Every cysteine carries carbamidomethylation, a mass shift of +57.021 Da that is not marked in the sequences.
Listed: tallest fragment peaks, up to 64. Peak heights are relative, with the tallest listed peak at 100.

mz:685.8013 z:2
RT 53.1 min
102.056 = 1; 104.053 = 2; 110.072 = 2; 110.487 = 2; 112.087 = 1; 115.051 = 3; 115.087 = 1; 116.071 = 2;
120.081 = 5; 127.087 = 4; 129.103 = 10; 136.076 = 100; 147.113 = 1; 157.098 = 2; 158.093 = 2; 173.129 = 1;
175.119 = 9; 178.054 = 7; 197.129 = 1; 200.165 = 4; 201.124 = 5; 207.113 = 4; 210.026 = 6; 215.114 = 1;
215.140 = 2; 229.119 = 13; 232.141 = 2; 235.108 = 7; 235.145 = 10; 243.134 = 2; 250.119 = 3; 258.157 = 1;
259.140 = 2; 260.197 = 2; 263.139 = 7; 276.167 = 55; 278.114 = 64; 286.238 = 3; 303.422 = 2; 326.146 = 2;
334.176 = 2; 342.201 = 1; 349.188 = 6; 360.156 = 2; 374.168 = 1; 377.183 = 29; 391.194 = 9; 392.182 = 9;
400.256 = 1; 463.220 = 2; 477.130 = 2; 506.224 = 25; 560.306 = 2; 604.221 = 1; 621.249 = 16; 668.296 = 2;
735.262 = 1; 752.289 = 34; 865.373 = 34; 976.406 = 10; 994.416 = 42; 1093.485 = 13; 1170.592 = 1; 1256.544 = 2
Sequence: (+43.01)-AYVEIMDDDTR - highly likely, 85%
Error: +4.4 ppm
Share of listed intensity explained: 87%
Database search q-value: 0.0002
From protein: Hydroxylamine dehydrogenase (hao, A0A0S4KTM8)
Taxon: Candidatus Nitrospira
Assignments: immonium E 102.056, immonium M 104.053, immonium R-NH3 112.087, b1 115.051, immonium Y 136.076, y1-NH3 158.093, y1 175.119, int(VE-CO) 201.124, int(EI-CO) 215.140, int(VE) 229.119, int(YV-CO) 235.145, int(EI) 243.134, a2 250.119, y2-H2O 258.157, y2-NH3 259.140, int(YV) 263.139, y2 276.167, b2 278.114, int(VEI) 342.201, a3 349.188, int(IMD) 360.156, y3-NH3 374.168, b3 377.183, y3 391.194, int(YVE) 392.182, int(MDDD) 477.130, b4 506.224, y5-NH3 604.221, y5 621.249, y6-NH3 735.262, y6 752.289, b7 865.373, y8-H2O 976.406, y8 994.416, y9 1093.485, y10 1256.544

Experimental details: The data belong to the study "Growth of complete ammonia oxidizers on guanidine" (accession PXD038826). The sample is from Candidatus Nitrospira inopinata. Proteomics of the comammox bacterium Nitrospira inopinata grown on guanidine or ammonium as sole substrate. The design compares protein expression between the two substrate treatments, with replicate cultures. Proteolysis was carried out with trypsin. Fragmentation was carried out by HCD, with Q Exactive HF as the instrument.